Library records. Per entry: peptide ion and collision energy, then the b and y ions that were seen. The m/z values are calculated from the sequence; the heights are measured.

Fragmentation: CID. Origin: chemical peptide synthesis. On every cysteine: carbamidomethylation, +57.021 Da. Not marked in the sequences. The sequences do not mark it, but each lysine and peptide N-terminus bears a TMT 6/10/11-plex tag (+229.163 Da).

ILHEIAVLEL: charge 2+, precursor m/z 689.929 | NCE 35
<374.229, 3> (y_3+)
<418.266, 9> (b_5++)
<453.784, 56> (b_6++)
<456.338, 1> (b_2+)
<473.297, 1> (y_4+)
<503.318, 69> (b_7++)
<544.334, 1> (y_5+)
<559.860, 39> (b_8++)
<593.397, 2> (b_3+)
<624.382, 100> (b_9++)
<722.440, 3> (b_4+)
<835.524, 7> (b_5+)
<906.561, 7> (b_6+)
<1005.629, 15> (b_7+)
<1118.714, 4> (b_8+)

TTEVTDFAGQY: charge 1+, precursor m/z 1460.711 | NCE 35
<432.266, 2> (b_2+)
<561.308, 17> (b_3+)
<660.377, 18> (b_4+)
<761.424, 10> (b_5+)
<876.451, 100> (b_6+)
<1023.520, 48> (b_7+)
<1094.557, 57> (b_8+)
<1151.578, 23> (b_9+)
<1279.637, 66> (b_10+)

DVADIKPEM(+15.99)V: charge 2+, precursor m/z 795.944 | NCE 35
<265.122, 2> (y_2+)
<345.197, 24> (b_1+)
<444.266, 14> (b_2+)
<481.283, 1> (y_6++)
<491.217, 11> (y_4+)
<515.303, 13> (b_3+)
<550.839, 71> (b_6++)
<574.315, 3> (y_8++)
<599.366, 5> (b_7++)
<623.849, 3> (y_9++)
<630.330, 100> (b_4+)
<663.887, 46> (b_8++)
<737.405, 36> (b_9++)
<743.414, 20> (b_5+)
<848.475, 15> (y_5+)
<961.559, 52> (y_6+)
<1076.586, 7> (y_7+)
<1100.672, 37> (b_6+)
<1147.623, 10> (y_8+)
<1246.691, 7> (y_9+)
<1326.767, 2> (b_8+)

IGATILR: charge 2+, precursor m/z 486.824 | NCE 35
<175.119, 44> (y_1+)
<288.203, 3> (y_2+)
<315.700, 22> (y_6++)
<343.254, 26> (b_1+)
<400.276, 7> (b_2+)
<401.287, 5> (y_3+)
<471.313, 11> (b_3+)
<502.335, 4> (y_4+)
<572.361, 45> (b_4+)
<573.372, 16> (y_5+)
<630.393, 73> (y_6+)
<685.445, 100> (b_5+)
<798.529, 72> (b_6+)

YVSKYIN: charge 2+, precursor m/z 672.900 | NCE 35
<393.234, 21> (b_1+)
<468.800, 21> (b_4++)
<476.787, 1> (y_6++)
<492.302, 18> (b_2+)
<550.331, 86> (b_5++)
<579.334, 5> (b_3+)
<606.873, 100> (b_6++)
<766.466, 5> (y_4+)
<853.498, 18> (y_5+)
<936.592, 5> (b_4+)
<952.567, 16> (y_6+)
<1099.655, 4> (b_5+)